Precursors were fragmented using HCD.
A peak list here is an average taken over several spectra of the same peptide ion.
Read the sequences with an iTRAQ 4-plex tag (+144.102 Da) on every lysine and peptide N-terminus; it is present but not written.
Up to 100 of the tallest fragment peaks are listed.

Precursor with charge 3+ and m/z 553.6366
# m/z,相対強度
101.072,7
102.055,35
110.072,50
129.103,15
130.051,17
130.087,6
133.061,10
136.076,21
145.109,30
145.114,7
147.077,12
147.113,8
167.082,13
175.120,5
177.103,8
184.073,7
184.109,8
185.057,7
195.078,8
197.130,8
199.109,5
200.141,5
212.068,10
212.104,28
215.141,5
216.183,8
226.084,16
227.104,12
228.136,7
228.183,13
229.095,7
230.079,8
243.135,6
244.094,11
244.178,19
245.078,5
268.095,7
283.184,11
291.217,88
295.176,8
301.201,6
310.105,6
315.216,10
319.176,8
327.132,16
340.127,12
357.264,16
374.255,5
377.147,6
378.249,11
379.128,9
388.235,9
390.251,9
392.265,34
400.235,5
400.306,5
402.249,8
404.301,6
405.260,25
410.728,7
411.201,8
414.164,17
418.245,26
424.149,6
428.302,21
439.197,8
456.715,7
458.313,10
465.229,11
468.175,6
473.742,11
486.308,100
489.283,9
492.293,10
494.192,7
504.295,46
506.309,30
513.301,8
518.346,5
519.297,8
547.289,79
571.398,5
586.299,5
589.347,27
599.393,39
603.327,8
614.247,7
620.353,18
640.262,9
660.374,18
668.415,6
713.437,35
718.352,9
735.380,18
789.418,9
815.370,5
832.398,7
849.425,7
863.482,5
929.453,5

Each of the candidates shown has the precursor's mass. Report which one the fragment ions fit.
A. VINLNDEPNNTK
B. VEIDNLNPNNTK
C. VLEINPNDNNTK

The answer is VLEINPNDNNTK, option C. Matched b and y ion counts: 6 for A, 6 for B and 12 for C.

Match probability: 99%
Annotation:
102.055,E immonium
145.109,intact tag
216.183,a_1+
244.178,b_1+
291.217,y_1+
327.132,PND internal
357.264,b_2+
374.255,y_2-H2O+
392.265,y_2+
458.313,a_3+
465.229,y_7-NH3++
473.742,y_7++
486.308,b_3+
489.283,y_3-NH3+
506.309,y_3+
571.398,a_4+
599.393,b_4+
603.327,y_4-NH3+
620.353,y_4+
713.437,b_5+
718.352,y_5-NH3+
735.380,y_5+
832.398,y_6-NH3+
849.425,y_6+
929.453,y_7-NH3+